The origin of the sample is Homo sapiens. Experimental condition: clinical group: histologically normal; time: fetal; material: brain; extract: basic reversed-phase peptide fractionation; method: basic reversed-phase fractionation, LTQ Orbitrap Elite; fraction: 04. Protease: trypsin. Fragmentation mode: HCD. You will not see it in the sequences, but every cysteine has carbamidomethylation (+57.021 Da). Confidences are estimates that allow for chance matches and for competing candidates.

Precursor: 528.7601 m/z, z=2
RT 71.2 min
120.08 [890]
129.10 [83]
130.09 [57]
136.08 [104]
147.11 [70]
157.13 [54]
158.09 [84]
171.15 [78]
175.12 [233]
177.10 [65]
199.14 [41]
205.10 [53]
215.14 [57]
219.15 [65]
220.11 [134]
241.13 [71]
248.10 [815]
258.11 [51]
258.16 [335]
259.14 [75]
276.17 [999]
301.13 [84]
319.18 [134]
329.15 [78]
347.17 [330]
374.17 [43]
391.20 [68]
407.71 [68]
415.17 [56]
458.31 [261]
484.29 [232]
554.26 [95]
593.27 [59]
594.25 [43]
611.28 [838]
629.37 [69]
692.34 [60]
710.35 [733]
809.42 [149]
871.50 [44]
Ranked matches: {"[Carbamyl]-GFVVGYDTR": "99%"}
Mods: carbamylation on the N-terminus; Precursor mass error: +1.9 ppm; Explained intensity: 81%; Measured neutral mass: 1055.506 Da; Order not shown by the fragments: G1-F2
Annotated peaks: imm F (120.08), imm Y (136.08), y1-NH3 (158.09), int(VV-CO) (171.15), y1 (175.12), int(VV) (199.14), a2 (220.11), b2 (248.10), y2-H2O (258.16), y2-NH3 (259.14), y2 (276.17), a3 (319.18), b3 (347.17), y3-NH3 (374.17), y3 (391.20), y4 (554.26), y5-H2O (593.27), y5-NH3 (594.25), y5 (611.28), y6-H2O (692.34), y6 (710.35), y7 (809.42)